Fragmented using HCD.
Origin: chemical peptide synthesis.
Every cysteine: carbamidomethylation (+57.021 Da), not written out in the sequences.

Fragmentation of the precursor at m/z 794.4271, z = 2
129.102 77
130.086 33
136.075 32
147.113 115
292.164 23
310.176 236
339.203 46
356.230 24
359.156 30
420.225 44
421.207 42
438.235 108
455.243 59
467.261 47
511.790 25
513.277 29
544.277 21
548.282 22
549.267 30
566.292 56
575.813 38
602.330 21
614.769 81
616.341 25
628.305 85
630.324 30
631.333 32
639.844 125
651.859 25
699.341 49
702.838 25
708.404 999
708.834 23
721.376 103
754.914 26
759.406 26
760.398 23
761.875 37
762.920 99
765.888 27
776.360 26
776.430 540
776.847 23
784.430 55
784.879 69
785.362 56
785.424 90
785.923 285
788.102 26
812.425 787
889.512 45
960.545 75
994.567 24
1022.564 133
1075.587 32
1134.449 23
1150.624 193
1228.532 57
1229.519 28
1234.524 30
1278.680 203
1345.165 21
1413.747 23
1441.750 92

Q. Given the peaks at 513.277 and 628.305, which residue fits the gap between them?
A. The separation is 115.028, consistent with aspartate (D) at residue mass 115.027.

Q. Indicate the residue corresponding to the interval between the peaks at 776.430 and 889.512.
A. Observed 113.082, residue mass 113.084, matched to leucine or isoleucine (L/I).

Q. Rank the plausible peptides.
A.
1) GDLARDALPLQQYK 99%

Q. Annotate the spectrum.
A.
y1	147.113
y2	310.176
y3	438.235
y4	566.292
y6	776.430
y7	889.512
y8	960.545
y9	1075.587
y10^2	616.341
y11^2	651.859
y12^2	708.404
b5	513.277
b6	628.305
b7	699.341
b8	812.425
b9^2	455.243
b10	1022.564
b11	1150.624
b11^2	575.813
b12	1278.680
b12^2	639.844
b13	1441.750
b13^2	721.376
y1-H2O	129.102
y1-NH3	130.086
y2-H2O	292.164
y3-H2O	420.225
y3-NH3	421.207
y4-H2O	548.282
y4-NH3	549.267
y6-NH3	759.406
b12-NH3^2	631.333
a8	784.430
a10	994.567
a13	1413.747
parent-H2O^2	785.424
internal-PLQ	339.203
internal-PLQQ	467.261
internal-PLQQY	630.324
imm. Y	136.075

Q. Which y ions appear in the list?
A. y1, y2, y3, y4, y6, y7, y8, y9, y10, y11 and y12.

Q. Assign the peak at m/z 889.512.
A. The peak at m/z 889.512 is assigned to y7, which represents the last 7 residues (LPLQQYK), charge 1+.

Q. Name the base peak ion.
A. m/z 708.404: y12^2, the last 12 residues (LARDALPLQQYK), charge 2+.